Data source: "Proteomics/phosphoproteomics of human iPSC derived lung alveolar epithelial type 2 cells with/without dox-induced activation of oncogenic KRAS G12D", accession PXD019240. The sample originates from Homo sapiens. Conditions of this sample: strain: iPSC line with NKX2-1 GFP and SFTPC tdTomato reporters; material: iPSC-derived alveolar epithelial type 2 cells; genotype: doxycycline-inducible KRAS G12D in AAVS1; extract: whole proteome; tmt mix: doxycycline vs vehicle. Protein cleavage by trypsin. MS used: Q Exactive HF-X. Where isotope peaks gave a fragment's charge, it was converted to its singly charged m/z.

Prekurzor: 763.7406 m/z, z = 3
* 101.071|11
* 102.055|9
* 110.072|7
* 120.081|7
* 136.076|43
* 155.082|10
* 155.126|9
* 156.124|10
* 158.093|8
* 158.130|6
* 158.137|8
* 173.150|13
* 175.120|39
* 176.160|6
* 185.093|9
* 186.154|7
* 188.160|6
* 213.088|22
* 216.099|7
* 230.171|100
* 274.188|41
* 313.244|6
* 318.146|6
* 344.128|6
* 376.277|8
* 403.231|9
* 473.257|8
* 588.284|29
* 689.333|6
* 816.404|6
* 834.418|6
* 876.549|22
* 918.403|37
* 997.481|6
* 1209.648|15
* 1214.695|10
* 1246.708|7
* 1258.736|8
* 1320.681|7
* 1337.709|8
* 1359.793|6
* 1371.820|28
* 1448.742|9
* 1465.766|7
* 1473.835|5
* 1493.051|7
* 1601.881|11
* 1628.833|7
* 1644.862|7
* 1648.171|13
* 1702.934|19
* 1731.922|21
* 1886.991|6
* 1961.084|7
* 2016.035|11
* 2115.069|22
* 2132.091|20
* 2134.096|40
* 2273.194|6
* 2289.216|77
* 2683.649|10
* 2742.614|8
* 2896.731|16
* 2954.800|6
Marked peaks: 101.071 -> imm(Q); 102.055 -> imm(E); 158.093 -> y1-NH3; 175.120 -> y1; 230.171 -> intact tag; 274.188 -> y2; 403.231 -> y3; 473.257 -> b3; 588.284 -> b4; 689.333 -> b5; 918.403 -> b7; 1258.736 -> y8; 1371.820 -> y9; 1644.862 -> b11; 1886.991 -> b13; 2016.035 -> b14; 2289.216 -> parent
Plausible peptides:
1) [+229.1629]-GGEDTNDLQQK[+229.1629]LEEVR | 99%
Modified residues: a TMT 6/10/11-plex tag on the N-terminus and a TMT 6/10/11-plex tag on K11 | Intensity explained: 45% | Backbone bonds with an ion: 9 of 15 | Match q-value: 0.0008 | From protein: Protein Wiz (WIZ, O95785) | Residues: 1550-1565 | Species: Homo sapiens | Precursor neutral mass: 2288.200 Da | Residues the ladder does not order: G1-E3, N6-D7, Q9-K11, L12-E13